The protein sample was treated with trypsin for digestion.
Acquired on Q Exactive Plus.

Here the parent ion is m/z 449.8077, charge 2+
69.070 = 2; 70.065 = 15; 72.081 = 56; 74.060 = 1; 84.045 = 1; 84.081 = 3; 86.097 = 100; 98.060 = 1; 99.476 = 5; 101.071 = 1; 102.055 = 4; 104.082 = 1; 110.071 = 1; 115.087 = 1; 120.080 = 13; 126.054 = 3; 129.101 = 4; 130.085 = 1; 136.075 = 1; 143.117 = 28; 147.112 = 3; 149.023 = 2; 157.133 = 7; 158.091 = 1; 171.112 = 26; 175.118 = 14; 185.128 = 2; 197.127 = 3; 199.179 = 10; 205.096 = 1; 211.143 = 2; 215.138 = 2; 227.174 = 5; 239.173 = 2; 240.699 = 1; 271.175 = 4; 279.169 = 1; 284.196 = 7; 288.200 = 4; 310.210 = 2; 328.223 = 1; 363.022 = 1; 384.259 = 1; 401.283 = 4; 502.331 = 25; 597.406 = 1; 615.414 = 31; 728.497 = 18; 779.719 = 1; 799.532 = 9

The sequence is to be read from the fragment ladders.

From precursor m/z 449.8077 and charge 2+, the neutral mass comes to 897.601 Da.

Beginning at water plus a proton (19.018), read the y ions from the C-terminus:
y1 175.118: +156.100 = R
y2 288.200: +113.082 = L/I
y3 401.283: +113.083 = L/I
y4 502.331: +101.048 = T
y5 615.414: +113.083 = L/I
y6 728.497: +113.083 = L/I
y7 799.532: +71.035 = A
From the final y ion to the full peptide (MH+): 99.08 = V

b series, read from the N-terminus, beginning at a proton (1.007):
b2 171.112: +170.105 = tentatively A + V, or G + L/I, order unknown
b3 284.196: +113.084 = L/I

Spectrum assigned to VAILTLLR (calc. 897.601 Da). The masses do not tell L from I, so that choice is not read from the ladders.

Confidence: confident
Peak labels:
72.081,imm V
74.060,imm T
86.097,imm L/I
143.117,a2
157.133,int AI-CO
158.091,y1-NH3
171.112,b2
175.118,y1
185.128,int AI
197.127,int LT-H2O
199.179,int IL-CO
215.138,int LT
227.174,int IL
271.175,y2-NH3
284.196,b3
288.200,y2
310.210,int ILT-H2O
328.223,int ILT
384.259,y3-NH3
401.283,y3
502.331,y4
597.406,y5-H2O
615.414,y5
728.497,y6
799.532,y7